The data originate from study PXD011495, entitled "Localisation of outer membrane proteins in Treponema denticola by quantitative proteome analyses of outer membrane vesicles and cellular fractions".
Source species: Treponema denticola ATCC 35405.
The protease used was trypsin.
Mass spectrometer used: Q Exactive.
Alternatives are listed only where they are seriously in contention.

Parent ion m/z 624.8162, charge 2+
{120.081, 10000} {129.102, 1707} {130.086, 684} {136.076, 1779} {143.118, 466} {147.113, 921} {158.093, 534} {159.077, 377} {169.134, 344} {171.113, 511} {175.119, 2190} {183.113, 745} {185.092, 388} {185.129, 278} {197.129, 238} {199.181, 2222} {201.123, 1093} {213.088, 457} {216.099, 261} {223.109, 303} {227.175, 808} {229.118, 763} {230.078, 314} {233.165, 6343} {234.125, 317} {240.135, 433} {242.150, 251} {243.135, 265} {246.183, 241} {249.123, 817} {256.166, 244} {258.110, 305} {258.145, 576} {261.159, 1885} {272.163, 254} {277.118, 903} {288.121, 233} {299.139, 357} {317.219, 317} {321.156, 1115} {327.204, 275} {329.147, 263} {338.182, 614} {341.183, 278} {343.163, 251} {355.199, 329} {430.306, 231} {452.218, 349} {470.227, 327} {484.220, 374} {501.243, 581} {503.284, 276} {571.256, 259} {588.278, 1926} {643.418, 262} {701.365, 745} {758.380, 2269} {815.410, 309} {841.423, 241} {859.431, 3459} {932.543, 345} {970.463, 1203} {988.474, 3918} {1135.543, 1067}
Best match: LFETGLSYYR, 99%
PTMs: none; Formula: C59H85N13O17; Theoretical neutral mass: 1247.6186 Da; Precursor mass error: -0.6 ppm; Explained intensity: 75%; Bond coverage: 9 of 9; Protein match: Adenylate/guanylate cyclase catalytic domain protein (TDE_0401, Q73QP2); Protein positions: 737-746; Neutral mass: 1247.618 Da
Peak assignments: 120.08 Imm-F, 136.08 Imm-Y, 143.12 internal-GL-28, 158.09 y1-17, 159.08 internal-TG, 171.11 internal-GL, 175.12 y1, 183.11 internal-LS-18, 201.12 internal-LS, 233.17 a2, 240.14 internal-GLS-18, 249.12 internal-FE-28, 258.15 internal-GLS, 261.16 b2, 272.16 internal-TGL, 277.12 internal-FE, 288.12 internal-ETG, 321.16 y2-17, 338.18 y2, 484.22 y3-17, 501.24 y3, 571.26 y4-17, 588.28 y4, 701.37 y5, 758.38 y6, 841.42 y7-18, 859.43 y7, 970.46 y8-18, 988.47 y8, 1135.54 y9
Looks chimeric with: IDNFDAAALAVK [z=2] - 147.11 y1, 229.12 b2, 246.18 y2, 317.22 y3, 343.16 b3, 430.31 y4, 643.42 y7